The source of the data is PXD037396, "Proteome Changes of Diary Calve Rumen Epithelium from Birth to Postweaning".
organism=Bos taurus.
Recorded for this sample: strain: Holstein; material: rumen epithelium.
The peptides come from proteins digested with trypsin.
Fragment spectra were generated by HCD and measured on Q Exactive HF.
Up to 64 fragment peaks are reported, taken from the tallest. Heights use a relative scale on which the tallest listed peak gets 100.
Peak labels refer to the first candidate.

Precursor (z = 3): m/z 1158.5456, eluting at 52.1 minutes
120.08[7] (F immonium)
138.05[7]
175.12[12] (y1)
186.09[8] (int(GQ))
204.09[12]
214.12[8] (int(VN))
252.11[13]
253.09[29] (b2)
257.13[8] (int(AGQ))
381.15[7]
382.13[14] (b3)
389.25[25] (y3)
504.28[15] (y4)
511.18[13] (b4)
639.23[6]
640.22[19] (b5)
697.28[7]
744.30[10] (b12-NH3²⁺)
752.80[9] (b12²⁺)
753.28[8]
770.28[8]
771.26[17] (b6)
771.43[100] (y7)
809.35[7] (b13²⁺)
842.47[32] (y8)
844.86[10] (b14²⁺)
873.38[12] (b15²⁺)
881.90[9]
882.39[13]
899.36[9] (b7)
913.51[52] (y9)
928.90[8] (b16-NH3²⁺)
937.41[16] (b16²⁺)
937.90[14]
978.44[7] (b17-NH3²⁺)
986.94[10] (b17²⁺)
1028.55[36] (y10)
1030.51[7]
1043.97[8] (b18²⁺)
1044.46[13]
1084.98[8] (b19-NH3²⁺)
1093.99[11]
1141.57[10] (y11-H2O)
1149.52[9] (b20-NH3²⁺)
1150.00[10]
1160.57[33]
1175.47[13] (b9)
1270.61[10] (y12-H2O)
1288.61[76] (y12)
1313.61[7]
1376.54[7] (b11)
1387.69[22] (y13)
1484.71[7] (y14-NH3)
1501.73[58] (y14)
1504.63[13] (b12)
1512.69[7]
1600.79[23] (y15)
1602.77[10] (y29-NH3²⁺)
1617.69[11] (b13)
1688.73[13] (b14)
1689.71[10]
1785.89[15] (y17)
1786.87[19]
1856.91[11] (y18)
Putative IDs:
  N[Deamidated]HEEEMKEFSNQLAGQVNVEMDAAPAVDLTR (prob. 80%)